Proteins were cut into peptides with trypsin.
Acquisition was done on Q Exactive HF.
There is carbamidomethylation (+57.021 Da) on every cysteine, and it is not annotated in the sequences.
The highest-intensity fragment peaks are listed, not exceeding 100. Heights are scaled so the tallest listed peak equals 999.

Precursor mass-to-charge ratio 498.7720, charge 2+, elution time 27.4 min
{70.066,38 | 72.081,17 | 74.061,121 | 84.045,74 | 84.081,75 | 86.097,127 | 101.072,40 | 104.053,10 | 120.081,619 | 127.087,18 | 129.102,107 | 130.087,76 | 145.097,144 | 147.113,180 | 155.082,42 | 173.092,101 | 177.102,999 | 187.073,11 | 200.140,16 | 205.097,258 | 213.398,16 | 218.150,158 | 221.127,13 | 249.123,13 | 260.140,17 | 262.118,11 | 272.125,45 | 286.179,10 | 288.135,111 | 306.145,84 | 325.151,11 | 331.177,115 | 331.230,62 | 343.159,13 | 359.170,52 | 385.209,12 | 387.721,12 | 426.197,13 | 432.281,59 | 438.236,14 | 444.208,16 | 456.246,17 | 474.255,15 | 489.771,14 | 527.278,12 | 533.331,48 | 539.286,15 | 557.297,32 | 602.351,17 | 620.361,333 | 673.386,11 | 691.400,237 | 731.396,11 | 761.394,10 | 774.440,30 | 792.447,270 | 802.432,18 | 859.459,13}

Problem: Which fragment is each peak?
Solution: 177.10 -> a2+, 120.08 -> imm F, 620.36 -> y6+, 792.45 -> y8+, 205.10 -> b2+, 691.40 -> y7+, 147.11 -> y1+, 218.15 -> y2+, 145.10 -> int TA-CO, 86.10 -> imm L/I, 74.06 -> imm T, 288.14 -> b3-H2O+, 129.10 -> y1-H2O+, 173.09 -> int TA, 306.15 -> b3+, 130.09 -> y1-NH3+, 84.08 -> imm K-NH3, 432.28 -> y4+, 359.17 -> b4-H2O+, 533.33 -> y5+, 155.08 -> int TA-H2O, 774.44 -> y8-H2O+, 602.35 -> y6-H2O+, 200.14 -> y2-H2O+, 489.77 -> precursor-H2O++, 221.13 -> int FT-CO, 249.12 -> int FT, 387.72 -> y8-H2O++, 673.39 -> y7-H2O+

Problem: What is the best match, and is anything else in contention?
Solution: {"GFTASTTLAK": "99%"}

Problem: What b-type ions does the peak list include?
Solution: b2 and b3.

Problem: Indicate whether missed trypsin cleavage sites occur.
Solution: Zero missed sites.